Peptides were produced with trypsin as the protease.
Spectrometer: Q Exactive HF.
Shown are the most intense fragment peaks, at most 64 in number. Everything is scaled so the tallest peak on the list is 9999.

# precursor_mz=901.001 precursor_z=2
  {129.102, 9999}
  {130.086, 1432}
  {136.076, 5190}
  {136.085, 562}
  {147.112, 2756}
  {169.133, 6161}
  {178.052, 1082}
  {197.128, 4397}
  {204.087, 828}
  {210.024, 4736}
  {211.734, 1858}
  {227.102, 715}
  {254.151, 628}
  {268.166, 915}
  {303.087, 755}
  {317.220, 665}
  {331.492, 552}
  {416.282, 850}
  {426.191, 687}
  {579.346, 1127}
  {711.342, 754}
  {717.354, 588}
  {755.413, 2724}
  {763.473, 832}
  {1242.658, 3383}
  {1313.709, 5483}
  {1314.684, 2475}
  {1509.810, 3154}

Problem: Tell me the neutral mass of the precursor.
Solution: Multiplying (m/z − 1.00728) by 2 gives a neutral mass of 1799.987 Da.

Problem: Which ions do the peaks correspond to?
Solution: 147.112 (y1) | 317.220 (y3) | 416.282 (y4) | 579.346 (y5) | 763.473 (y7) | 1242.658 (y12) | 1313.709 (y13) | 1509.810 (y15) | 755.413 (y15++) | 129.102 (y1-H2O) | 130.086 (y1-NH3) | 169.133 (int PV-CO) | 197.128 (int PV) | 268.166 (int PVA) | 136.076 (Imm-Y)

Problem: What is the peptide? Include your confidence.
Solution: YKPVAGGTTYAIYVGIK
Confidence: near certain, 99%
Also possible: -